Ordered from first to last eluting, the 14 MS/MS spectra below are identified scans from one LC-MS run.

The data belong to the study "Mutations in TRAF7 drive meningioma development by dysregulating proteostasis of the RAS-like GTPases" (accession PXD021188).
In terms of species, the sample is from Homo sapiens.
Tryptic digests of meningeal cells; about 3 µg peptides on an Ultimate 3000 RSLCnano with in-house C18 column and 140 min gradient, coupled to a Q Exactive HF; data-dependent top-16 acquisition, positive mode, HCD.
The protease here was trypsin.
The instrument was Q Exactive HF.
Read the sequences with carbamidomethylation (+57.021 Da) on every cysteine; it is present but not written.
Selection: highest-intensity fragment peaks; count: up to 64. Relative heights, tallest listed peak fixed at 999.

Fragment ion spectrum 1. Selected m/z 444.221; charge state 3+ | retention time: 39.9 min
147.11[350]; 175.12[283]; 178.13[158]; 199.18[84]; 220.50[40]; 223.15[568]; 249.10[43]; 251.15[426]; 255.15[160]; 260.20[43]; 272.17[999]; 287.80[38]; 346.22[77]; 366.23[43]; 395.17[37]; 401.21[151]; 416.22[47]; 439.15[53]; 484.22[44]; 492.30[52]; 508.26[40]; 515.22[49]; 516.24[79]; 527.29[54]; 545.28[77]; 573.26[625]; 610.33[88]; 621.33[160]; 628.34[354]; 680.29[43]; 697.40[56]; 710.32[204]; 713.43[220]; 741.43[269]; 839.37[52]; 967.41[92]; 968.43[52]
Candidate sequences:
  HLLGAEHGDEPR, 99%
Mods: none
Matched peaks:
  175.12 y1
  272.17 y2
  401.21 y3
  516.24 y4
  573.26 y5
  710.32 y6
  839.37 y7
  967.41 y9
  484.22 y9^2+
  251.15 b2
  492.30 b5
  621.33 b6
  255.15 y2-17
  346.22 b3-18
  223.15 a2
  439.15 int EHGD

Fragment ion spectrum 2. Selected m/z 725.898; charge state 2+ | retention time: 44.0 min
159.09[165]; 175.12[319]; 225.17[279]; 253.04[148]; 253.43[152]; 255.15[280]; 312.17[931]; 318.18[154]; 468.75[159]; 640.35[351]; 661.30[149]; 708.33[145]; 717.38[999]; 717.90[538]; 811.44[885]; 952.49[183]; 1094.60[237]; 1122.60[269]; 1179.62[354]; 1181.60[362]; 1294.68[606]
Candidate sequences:
  RLNQQPSQGLGPR, 99%
Mods: none
Matched peaks:
  175.12 y1
  811.44 y8
  1181.60 y11
  1294.68 y12
  640.35 b5
  952.49 b8
  1122.60 b10
  1179.62 b11
  255.15 y2-17
  312.17 y3-17
  1094.60 a10
  717.38 prec-17^2+

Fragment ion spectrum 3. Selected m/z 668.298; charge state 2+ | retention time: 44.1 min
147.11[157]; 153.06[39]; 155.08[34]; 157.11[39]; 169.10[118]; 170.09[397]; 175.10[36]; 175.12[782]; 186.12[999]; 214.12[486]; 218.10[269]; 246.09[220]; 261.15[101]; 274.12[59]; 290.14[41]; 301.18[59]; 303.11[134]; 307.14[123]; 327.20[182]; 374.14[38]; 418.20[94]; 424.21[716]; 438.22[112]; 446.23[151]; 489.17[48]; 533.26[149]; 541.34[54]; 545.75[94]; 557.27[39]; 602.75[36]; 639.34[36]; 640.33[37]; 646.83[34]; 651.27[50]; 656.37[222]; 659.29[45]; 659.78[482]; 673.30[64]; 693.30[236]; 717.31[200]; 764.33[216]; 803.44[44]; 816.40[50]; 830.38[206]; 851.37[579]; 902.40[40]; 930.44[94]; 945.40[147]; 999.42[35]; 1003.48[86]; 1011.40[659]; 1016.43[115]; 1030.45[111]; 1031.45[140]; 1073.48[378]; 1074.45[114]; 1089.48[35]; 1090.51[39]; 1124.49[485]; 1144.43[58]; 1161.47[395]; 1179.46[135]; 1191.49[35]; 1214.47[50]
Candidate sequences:
  NMGADLCRQDR, 99%
Mods: only the fixed ones
Matched peaks:
  175.12 y1
  290.14 y2
  418.20 y3
  424.21 y6^2+
  1090.51 y9
  545.75 y9^2+
  246.09 b2
  303.11 b3
  374.14 b4
  489.17 b5
  1161.47 b10
  157.11 y1-18
  557.27 y4-17
  717.31 y5-17
  830.38 y6-17
  945.40 y7-17
  1073.48 y9-17
  1144.43 b10-17
  218.10 a2
  659.29 prec-18^2+
  659.78 prec-17^2+

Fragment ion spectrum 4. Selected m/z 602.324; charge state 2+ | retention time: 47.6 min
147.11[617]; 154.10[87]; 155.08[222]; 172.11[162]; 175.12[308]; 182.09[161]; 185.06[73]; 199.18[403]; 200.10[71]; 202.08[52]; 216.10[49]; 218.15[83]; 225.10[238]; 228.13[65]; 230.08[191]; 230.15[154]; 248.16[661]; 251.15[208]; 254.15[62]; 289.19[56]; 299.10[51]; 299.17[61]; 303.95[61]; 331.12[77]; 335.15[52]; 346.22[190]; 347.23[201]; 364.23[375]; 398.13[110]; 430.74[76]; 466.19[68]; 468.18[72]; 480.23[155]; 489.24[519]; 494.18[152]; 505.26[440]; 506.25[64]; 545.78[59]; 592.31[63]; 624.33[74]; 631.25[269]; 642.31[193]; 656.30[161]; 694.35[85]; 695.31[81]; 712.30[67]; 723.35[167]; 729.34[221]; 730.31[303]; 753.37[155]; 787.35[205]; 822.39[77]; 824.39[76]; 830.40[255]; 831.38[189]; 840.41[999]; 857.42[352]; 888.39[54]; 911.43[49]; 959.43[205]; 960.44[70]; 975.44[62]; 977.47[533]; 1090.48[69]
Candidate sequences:
  LLHSENYVTK, 99%
Mods: none
Matched peaks:
  147.11 y1
  248.16 y2
  347.23 y3
  624.33 y5
  753.37 y6
  840.41 y7
  977.47 y8
  489.24 y8^2+
  545.78 y9^2+
  364.23 b3
  694.35 b6
  857.42 b7
  230.15 y2-18
  822.39 y7-18
  960.44 y8-17
  480.23 y8-18^2+
  346.22 b3-18
  199.18 a2
  225.10 int HS
  251.15 int LH
  331.12 int SEN
  468.18 int HSEN
  494.18 int SENY

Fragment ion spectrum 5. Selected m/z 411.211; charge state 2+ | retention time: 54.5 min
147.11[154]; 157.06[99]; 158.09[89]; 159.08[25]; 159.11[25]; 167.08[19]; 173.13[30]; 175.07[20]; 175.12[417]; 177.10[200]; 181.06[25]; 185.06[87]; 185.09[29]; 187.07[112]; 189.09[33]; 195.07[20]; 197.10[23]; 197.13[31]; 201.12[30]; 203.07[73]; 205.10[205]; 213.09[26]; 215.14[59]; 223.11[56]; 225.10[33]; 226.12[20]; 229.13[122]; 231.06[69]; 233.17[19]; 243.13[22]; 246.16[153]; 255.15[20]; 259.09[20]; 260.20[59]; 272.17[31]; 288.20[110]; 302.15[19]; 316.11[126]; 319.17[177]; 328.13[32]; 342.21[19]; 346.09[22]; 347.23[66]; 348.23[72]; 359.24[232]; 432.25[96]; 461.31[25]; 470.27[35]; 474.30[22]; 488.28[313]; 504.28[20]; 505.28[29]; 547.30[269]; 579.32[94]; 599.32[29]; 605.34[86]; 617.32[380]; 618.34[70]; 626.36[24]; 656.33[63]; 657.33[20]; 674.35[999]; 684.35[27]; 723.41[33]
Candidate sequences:
  FGEEIAR, 99%
Mods: none
Matched peaks:
  175.12 y1
  246.16 y2
  359.24 y3
  488.28 y4
  617.32 y5
  674.35 y6
  205.10 b2
  158.09 y1-17
  229.13 y2-17
  342.21 y3-17
  470.27 y4-18
  599.32 y5-18
  656.33 y6-18
  177.10 a2
  159.08 int GE-28
  187.07 int GE
  215.14 int EI-28
  243.13 int EI
  259.09 int EE
  316.11 int GEE

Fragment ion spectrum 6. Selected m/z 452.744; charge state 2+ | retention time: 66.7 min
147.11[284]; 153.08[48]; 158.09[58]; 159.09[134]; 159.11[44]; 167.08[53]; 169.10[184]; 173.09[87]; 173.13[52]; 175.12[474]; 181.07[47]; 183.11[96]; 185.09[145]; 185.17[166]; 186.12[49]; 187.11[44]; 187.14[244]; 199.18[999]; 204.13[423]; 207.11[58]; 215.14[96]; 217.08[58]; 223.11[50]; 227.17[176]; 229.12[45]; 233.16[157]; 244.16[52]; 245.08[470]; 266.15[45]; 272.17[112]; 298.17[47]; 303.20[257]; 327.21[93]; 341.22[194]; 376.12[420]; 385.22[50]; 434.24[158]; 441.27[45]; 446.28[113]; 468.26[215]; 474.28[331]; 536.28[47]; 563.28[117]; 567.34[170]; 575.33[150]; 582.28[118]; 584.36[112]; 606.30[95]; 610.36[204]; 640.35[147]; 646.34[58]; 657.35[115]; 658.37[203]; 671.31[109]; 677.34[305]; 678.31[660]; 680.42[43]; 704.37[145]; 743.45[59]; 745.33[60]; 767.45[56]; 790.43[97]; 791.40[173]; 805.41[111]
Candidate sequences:
  LIDEMVGK, 99%
Mods: none
Matched peaks:
  147.11 y1
  204.13 y2
  303.20 y3
  434.24 y4
  563.28 y5
  678.31 y6
  791.40 y7
  227.17 b2
  186.12 y2-18
  187.11 y2-17
  199.18 a2
  376.12 int DEM

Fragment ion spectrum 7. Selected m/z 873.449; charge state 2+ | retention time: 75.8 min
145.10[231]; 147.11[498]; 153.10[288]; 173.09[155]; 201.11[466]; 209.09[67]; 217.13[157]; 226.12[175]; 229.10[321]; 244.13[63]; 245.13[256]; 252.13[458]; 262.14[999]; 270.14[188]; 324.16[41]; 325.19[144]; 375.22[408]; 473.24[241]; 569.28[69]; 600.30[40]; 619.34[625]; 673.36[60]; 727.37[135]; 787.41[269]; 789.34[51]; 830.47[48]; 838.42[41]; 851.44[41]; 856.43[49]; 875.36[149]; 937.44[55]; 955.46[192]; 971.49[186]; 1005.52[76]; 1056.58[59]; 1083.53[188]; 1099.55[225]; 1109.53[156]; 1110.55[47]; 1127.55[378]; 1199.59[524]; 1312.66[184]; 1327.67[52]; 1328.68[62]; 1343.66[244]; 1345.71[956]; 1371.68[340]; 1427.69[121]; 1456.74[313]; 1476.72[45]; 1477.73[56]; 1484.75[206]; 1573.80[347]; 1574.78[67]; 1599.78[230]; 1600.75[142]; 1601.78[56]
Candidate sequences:
  ATPMPSRPSTTPFIDK, 99%
Mods: none
Matched peaks:
  147.11 y1
  262.14 y2
  375.22 y3
  619.34 y5
  1005.52 y9
  1345.71 y12
  673.36 y12^2+
  1573.80 y14
  787.41 y14^2+
  173.09 b2
  270.14 b3
  838.42 b8
  1127.55 b11
  1371.68 b13
  1484.75 b14
  1599.78 b15
  244.13 y2-18
  1328.68 y12-17
  252.13 b3-18
  1109.53 b11-18
  145.10 a2
  201.11 int PM-28
  217.13 int PF-28
  229.10 int PM
  245.13 int PF
  473.24 int PFID
  569.28 int PMPSR

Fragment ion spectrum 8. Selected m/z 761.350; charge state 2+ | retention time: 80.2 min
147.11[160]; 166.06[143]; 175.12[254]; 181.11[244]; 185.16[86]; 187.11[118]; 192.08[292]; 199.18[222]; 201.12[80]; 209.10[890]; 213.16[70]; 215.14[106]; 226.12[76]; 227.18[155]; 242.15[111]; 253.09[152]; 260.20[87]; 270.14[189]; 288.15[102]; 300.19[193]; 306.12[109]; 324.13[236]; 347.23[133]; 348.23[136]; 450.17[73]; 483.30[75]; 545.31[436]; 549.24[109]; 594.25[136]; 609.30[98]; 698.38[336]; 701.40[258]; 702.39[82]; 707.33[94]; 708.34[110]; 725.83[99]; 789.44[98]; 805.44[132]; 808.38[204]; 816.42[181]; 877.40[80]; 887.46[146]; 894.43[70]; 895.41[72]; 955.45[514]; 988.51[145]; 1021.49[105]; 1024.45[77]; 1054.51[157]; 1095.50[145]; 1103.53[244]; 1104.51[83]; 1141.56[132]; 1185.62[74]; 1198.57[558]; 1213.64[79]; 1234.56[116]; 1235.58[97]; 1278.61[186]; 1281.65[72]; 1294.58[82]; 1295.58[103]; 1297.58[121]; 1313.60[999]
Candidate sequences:
  AHDGSVFTLCQMR, 99%
Mods: only the fixed ones
Matched peaks:
  175.12 y1
  594.25 y4
  707.33 y5
  808.38 y6
  955.45 y7
  1054.51 y8
  1141.56 y9
  1198.57 y10
  1313.60 y11
  725.83 y12^2+
  209.10 b2
  324.13 b3
  1295.58 y11-18
  306.12 b3-18
  450.17 b5-18
  549.24 b6-18
  181.11 a2
  187.11 int SV
  215.14 int TL
  253.09 int HD

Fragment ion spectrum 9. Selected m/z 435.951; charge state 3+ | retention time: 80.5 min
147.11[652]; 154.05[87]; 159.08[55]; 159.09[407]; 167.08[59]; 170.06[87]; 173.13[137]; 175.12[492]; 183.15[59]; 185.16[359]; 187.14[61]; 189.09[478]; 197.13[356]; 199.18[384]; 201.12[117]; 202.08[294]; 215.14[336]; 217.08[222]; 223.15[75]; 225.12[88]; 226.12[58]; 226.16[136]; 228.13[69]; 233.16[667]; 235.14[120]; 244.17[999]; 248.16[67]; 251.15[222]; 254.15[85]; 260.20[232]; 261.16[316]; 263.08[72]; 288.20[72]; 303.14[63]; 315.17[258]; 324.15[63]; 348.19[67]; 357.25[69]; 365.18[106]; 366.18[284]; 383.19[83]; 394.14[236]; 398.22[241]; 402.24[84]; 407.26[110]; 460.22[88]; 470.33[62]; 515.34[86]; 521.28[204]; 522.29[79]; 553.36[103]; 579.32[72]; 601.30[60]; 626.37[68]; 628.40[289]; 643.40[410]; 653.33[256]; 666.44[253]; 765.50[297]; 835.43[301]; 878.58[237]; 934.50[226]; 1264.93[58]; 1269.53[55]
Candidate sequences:
  ISNLIVLHLRK, 99%
Mods: none
Matched peaks:
  147.11 y1
  553.36 y4
  666.44 y5
  765.50 y6
  878.58 y7
  201.12 b2
  315.17 b3
  173.13 a2

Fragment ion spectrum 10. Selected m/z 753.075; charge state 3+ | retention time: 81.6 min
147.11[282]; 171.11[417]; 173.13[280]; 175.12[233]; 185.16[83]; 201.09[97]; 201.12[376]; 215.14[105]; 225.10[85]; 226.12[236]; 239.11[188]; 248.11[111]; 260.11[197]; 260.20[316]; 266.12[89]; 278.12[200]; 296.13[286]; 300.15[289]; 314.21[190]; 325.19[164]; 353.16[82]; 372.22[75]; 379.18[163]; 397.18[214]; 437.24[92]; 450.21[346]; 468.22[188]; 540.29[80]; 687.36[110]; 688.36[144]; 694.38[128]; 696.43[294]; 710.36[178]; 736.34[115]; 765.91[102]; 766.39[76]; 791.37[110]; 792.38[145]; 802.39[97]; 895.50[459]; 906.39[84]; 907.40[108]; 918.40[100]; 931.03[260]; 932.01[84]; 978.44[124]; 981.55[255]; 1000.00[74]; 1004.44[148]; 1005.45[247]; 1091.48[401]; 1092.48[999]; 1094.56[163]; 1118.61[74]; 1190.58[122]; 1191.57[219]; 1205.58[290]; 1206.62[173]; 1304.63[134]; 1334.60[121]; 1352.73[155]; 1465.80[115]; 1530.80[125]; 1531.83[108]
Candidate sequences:
  ASHTAPQVLFSHREPPLELK, 99%
Mods: none
Matched peaks:
  147.11 y1
  260.20 y2
  696.43 y6
  1352.73 y11
  1465.80 y12
  895.50 y15^2+
  931.03 y16^2+
  296.13 b3
  397.18 b4
  468.22 b5
  278.12 b3-18
  379.18 b4-18
  450.21 b5-18
  325.19 int PQV
  437.24 int EPPL

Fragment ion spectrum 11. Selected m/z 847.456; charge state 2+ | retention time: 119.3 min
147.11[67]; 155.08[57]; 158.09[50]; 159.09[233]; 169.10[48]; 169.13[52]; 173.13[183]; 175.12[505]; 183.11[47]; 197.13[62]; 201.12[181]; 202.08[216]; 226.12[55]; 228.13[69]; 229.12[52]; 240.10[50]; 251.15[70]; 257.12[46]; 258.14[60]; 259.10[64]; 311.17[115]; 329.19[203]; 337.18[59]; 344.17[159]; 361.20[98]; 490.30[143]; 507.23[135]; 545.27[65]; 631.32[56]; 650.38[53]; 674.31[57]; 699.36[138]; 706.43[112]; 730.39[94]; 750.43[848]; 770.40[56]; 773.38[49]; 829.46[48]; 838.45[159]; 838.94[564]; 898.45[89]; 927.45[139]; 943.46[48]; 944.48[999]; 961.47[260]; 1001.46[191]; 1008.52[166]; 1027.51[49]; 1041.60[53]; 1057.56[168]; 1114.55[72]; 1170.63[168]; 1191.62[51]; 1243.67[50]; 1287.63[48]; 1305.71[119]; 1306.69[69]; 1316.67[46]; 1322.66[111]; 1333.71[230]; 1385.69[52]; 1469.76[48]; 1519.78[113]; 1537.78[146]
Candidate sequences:
  RGSSGSVVVDLLYWR, 99%
Mods: none
Matched peaks:
  175.12 y1
  361.20 y2
  750.43 y5
  1537.78 y14
  631.32 b7
  730.39 b8
  829.46 b9
  944.48 b10
  1057.56 b11
  1170.63 b12
  1333.71 b13
  1519.78 b14
  158.09 y1-17
  344.17 y2-17
  507.23 y3-17
  927.45 b10-17
  1316.67 b13-17
  1305.71 a13
  838.45 prec-18^2+
  838.94 prec-17^2+
  201.12 int DL-28
  229.12 int DL
  159.09 W immonium

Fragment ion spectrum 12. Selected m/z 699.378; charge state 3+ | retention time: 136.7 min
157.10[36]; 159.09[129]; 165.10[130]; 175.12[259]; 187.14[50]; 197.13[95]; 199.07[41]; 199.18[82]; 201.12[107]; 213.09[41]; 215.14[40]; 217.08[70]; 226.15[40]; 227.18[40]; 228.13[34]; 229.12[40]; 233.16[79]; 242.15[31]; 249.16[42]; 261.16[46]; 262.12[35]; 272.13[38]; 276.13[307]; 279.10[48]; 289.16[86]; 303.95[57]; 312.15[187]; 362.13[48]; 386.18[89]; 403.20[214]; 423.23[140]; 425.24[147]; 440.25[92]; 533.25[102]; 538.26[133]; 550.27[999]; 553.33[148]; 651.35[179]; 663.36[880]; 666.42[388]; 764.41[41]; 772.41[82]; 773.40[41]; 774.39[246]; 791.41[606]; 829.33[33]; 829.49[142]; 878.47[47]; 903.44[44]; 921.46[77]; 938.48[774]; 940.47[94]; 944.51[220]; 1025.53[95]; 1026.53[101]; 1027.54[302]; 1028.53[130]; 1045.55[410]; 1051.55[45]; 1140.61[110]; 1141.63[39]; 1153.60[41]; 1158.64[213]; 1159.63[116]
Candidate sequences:
  KPDVLLYDTIFQIFNNR, 99%
Mods: none
Matched peaks:
  175.12 y1
  289.16 y2
  403.20 y3
  550.27 y4
  663.36 y5
  791.41 y6
  938.48 y7
  878.47 y14^2+
  226.15 b2
  440.25 b4
  553.33 b5
  666.42 b6
  944.51 b8
  1045.55 b9
  1158.64 b10
  272.13 y2-17
  386.18 y3-17
  533.25 y4-17
  774.39 y6-17
  921.46 y7-17
  1027.54 b9-18
  1028.53 b9-17
  187.14 int TI-28
  197.13 int TI-18
  199.07 int DT-18
  199.18 int LL-28
  213.09 int PD
  215.14 int TI
  217.08 int DT
  227.18 int LL
  233.16 int IF-28
  242.15 int QI
  261.16 int IF
  262.12 int FN
  276.13 int FQ
  279.10 int YD
  312.15 int PDV
  425.24 int PDVL

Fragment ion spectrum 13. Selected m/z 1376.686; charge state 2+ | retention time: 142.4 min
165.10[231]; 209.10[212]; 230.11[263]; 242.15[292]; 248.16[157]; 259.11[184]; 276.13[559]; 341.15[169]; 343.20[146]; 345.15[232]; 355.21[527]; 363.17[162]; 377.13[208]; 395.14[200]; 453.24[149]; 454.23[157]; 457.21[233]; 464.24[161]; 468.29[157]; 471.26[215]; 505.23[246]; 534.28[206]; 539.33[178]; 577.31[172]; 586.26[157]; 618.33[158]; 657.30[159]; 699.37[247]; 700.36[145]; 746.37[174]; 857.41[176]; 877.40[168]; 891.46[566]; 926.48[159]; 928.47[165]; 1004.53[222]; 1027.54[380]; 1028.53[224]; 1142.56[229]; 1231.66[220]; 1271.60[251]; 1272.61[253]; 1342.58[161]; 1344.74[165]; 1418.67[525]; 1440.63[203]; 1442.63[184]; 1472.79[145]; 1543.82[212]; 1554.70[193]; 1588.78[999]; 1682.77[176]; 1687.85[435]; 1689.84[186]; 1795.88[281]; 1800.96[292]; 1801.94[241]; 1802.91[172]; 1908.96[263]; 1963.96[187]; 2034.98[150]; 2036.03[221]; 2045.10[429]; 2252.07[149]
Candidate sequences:
  CSFSPEPGFSLAQLNLIWQLTDTK, 90%
Mods: only the fixed ones
Matched peaks:
  248.16 y2
  464.24 y4
  577.31 y5
  891.46 y7
  1004.53 y8
  1231.66 y10
  1344.74 y11
  1472.79 y12
  1543.82 y13
  2045.10 y18
  395.14 b3
  377.13 b3-18

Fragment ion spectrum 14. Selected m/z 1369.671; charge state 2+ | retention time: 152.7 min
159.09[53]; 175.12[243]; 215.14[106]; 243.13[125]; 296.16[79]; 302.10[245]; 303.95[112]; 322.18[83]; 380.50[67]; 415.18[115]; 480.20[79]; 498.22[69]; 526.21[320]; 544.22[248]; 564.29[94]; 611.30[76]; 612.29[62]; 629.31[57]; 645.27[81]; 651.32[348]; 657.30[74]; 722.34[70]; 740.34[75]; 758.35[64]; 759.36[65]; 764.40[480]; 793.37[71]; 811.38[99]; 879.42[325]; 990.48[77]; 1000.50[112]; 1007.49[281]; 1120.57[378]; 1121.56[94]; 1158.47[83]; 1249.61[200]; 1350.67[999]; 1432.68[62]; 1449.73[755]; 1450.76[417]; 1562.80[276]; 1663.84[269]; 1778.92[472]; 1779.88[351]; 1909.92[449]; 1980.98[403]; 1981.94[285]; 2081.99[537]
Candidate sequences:
  ELADDITAMDTLVTELQDLSNQFR, 99%
Mods: none
Matched peaks:
  175.12 y1
  322.18 y2
  564.29 y4
  651.32 y5
  764.40 y6
  879.42 y7
  1007.49 y8
  1120.57 y9
  1249.61 y10
  1350.67 y11
  1449.73 y12
  1562.80 y13
  1663.84 y14
  1778.92 y15
  1909.92 y16
  1980.98 y17
  2081.99 y18
  243.13 b2
  544.22 b5
  657.30 b6
  758.35 b7
  990.48 y8-17
  296.16 b3-18
  526.21 b5-18
  740.34 b7-18
  811.38 b8-18
  215.14 a2
  629.31 a6
  302.10 int ADD
  415.18 int LADD